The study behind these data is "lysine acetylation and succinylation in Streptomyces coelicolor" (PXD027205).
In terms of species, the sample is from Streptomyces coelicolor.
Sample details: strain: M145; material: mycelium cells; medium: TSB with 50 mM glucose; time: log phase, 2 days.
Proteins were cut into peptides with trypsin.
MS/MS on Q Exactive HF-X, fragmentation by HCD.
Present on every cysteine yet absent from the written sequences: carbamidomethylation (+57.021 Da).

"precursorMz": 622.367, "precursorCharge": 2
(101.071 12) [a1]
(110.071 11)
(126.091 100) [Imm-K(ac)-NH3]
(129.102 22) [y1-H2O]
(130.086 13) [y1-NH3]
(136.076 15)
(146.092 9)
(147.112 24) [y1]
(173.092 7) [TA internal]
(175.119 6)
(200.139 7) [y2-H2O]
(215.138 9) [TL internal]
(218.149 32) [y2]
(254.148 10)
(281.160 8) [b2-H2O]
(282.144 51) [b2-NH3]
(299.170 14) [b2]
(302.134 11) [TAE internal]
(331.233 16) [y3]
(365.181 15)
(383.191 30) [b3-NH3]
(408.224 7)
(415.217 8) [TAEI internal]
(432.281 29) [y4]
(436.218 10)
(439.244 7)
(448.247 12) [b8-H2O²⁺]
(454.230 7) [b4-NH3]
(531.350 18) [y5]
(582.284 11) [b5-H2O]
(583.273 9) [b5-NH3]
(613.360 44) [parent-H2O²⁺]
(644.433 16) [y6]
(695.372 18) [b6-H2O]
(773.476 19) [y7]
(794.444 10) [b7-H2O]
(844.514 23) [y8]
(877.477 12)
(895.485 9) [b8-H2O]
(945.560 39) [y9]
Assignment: QK(ac)TAEIVTLAK
ID confidence: high, 99%
Close rivals: nothing close
Modifications: acetylation on K2
Elemental formula: C55H98N14O18
Share of listed intensity explained: 86%
Bond coverage: 9 of 10
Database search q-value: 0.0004
Taxon: Streptomyces coelicolor
Observed mass: 1242.719 Da
Order not shown by the fragments: Q1-K2